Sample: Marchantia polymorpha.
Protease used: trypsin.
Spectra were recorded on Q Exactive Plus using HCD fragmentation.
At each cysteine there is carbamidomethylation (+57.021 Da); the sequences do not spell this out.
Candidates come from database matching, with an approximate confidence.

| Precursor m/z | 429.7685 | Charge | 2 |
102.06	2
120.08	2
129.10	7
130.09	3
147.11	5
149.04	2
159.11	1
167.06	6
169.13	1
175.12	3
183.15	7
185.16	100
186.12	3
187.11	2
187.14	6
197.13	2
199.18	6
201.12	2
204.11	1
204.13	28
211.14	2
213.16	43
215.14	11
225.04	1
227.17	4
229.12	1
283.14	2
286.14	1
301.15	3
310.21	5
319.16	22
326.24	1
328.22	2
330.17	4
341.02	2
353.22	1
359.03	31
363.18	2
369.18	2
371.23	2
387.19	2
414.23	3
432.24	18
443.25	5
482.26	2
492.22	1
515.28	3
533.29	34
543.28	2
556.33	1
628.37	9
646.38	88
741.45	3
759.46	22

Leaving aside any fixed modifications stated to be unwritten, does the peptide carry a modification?
No, there is none to report.

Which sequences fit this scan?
{"VLLTLDGK": 0.99}

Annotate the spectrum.
147.11  y1
204.13  y2
319.16  y3
432.24  y4
533.29  y5
646.38  y6
759.46  y7
213.16  b2
326.24  b3
129.10  y1-H2O
130.09  y1-NH3
186.12  y2-H2O
187.11  y2-NH3
301.15  y3-H2O
414.23  y4-H2O
515.28  y5-H2O
628.37  y6-H2O
741.45  y7-H2O
371.23  y7-H2O++
185.16  a2
187.14  int(LT-CO)
197.13  int(LT-H2O)
199.18  int(LL-CO)
201.12  int(LD-CO)
215.14  int(LT)
227.17  int(LL)
229.12  int(LD)
286.14  int(LDG)
310.21  int(LLT-H2O)
328.22  int(LLT)
330.17  int(TLD)
387.19  int(TLDG)
443.25  int(LTLD)